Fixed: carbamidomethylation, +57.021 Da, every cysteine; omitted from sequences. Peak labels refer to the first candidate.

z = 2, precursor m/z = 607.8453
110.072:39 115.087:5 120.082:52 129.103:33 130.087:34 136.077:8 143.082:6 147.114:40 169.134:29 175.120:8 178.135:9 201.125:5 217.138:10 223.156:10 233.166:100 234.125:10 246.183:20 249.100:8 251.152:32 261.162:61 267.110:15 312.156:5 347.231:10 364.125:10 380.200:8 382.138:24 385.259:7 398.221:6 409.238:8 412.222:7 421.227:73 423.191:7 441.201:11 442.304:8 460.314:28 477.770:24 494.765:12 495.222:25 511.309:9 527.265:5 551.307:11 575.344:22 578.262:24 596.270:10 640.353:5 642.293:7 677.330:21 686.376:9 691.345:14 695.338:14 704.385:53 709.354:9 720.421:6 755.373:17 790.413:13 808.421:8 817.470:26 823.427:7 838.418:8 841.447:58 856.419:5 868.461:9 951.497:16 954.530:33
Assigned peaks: 233.166 (a2), 421.227 (y7 2+), 261.162 (b2), 841.447 (y7), 704.385 (y6), 120.082 (Imm-F), 147.114 (y1), 110.072 (Imm-H), 130.087 (y1-NH3), 954.530 (y8), 129.103 (y1-H2O), 251.152 (int. LH), 460.314 (y4), 495.222 (int. LHED), 382.138 (int. HED), 477.770 (y8 2+), 575.344 (y5), 246.183 (y2), 755.373 (b6), 951.497 (b8-H2O), 267.110 (int. HE), 551.307 (y9 2+), 364.125 (int. HED-H2O), 223.156 (int. LH-CO), 347.231 (y3), 868.461 (b7), 686.376 (y6-H2O), 511.309 (b4), 249.100 (int. HE-H2O), 442.304 (y4-H2O), 412.222 (y7-H2O 2+), 398.221 (int. FLH), 527.265 (int. FLHE), 201.125 (int. TV), 640.353 (b5)
Sequence: IFLHEDLTVK 99%
Modifications: none; Elemental formula: C57H91N13O16; Error: +4.4 ppm; Cleavages seen: 9 of 9; From protein: Serine/threonine-protein kinase B-raf (BRAF, P15056); Residues: 582-591; Species: Homo sapiens

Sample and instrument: Sample organism: Homo sapiens. Fragmentation: HCD.